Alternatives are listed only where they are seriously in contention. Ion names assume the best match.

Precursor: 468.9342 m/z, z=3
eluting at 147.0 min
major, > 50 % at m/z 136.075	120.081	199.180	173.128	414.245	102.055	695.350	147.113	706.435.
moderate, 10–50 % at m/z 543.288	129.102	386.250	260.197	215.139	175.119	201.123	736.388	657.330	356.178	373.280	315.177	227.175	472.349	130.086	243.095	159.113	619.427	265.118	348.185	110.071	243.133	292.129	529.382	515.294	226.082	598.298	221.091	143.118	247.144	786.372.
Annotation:
  102.055 immonium E
  120.081 immonium F
  129.102 y1-H2O
  130.086 y1-NH3
  147.113 y1
  260.197 y2
  315.177 b3
  373.280 y3
  386.250 a4
  414.245 b4
  472.349 y4
  515.294 a5
  543.288 b5
  657.330 b6
  786.372 b7
Likeliest peptide: RASVENEFVLLK [99%]
Chemical formula: C63H105N17O19
Share of listed intensity explained: 43%
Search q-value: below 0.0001
From protein: Keratin 4 (krt4, F1QK60)

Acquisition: The sample was sourced from Danio rerio. The sample: material: whole brain homogenate. Cleaved with trypsin. The spectra were recorded on Q Exactive.